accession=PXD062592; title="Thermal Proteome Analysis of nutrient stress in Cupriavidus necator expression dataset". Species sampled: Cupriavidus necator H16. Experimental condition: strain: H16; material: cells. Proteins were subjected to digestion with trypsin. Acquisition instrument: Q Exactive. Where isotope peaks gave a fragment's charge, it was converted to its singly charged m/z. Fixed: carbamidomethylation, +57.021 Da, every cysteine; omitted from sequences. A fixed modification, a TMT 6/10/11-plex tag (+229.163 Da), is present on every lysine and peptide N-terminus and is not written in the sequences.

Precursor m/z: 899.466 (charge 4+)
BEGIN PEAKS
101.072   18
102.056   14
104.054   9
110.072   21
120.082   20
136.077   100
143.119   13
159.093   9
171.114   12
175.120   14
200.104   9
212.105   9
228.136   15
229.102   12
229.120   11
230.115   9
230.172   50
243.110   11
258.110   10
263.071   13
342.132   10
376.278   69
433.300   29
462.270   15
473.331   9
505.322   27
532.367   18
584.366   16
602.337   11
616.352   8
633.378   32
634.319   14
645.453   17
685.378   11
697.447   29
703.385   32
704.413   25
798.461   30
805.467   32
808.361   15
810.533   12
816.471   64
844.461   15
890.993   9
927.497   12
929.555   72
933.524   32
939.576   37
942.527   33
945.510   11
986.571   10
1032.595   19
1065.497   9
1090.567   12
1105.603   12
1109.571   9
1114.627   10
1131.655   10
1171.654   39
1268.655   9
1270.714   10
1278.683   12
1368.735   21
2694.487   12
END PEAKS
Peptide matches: {"EAATTLIGQGVDM[+15.9949]LMQNTDSAAVVQTAQEK": "50%", "EAATTLIGQGVDMLM[+15.9949]QNTDSAAVVQTAQEK": "50%"}
The site of the modification is ambiguous.
From protein: ABC-type transporter, periplasmic component (H16_A0935, Q0KD40)
Protein's organism: Cupriavidus necator
Interpreted peaks (top candidate): 101.072 imm. Q | 102.056 imm. E | 104.054 imm. M | 143.119 internal-IG-CO | 171.114 internal-IG | 200.104 internal-AQ | 212.105 internal-QT-H2O | 228.136 internal-VQ | 230.115 internal-QT | 230.172 whole tag | 243.110 internal-QN | 258.110 internal-QE | 263.071 internal-DM[+15.9949] | 376.278 y1 | 505.322 y2 | 602.337 b4 | 616.352 y3-NH3 | 633.378 y3 | 685.378 b5-H2O | 703.385 b5 | 704.413 y4 | 798.461 b6-H2O | 805.467 y5 | 816.471 b6 | 929.555 b7 | 933.524 y6 | 986.571 b8 | 1032.595 y7 | 1114.627 b9 | 1131.655 y8 | 1171.654 b10 | 1270.714 b11 | 1368.735 b12-NH3